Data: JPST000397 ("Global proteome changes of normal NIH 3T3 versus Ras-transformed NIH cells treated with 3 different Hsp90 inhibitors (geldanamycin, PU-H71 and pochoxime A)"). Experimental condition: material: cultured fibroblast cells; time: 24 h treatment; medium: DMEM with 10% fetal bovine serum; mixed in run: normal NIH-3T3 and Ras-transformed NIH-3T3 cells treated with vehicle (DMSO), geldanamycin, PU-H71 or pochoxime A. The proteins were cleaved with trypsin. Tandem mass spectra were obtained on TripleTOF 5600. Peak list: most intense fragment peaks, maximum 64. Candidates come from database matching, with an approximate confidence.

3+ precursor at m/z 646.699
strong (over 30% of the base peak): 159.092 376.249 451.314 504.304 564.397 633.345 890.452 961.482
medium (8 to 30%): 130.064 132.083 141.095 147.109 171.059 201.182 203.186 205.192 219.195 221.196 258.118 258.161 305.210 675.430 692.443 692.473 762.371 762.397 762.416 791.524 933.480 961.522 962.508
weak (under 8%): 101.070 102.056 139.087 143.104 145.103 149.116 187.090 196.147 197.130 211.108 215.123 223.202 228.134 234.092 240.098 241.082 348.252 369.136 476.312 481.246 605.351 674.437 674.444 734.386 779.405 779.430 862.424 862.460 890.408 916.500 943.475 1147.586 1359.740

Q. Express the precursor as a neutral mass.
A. 1937.075 Da; that is (m/z − 1.00728) times 3.

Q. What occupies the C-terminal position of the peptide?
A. K (lysine).

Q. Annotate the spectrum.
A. 159.092 (immonium W); 961.482 (b6); 890.452 (b5); 451.314 (y1); 376.249 (b1); 633.345 (b3); 564.397 (y2); 504.304 (b2); 762.397 (b4); 675.430 (y3-NH3); 305.210 (cleaved tag); 692.443 (y3); 791.524 (y4); 605.351 (a3); 228.134 (internal-VQ); 101.070 (immonium Q); 476.312 (a2); 674.444 (y3-H2O); 348.252 (a1); 943.475 (b6-H2O)

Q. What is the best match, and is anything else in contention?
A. {"[iTRAQ8plex]-AQEEQAWVQLK[iTRAQ8plex]": "99%"}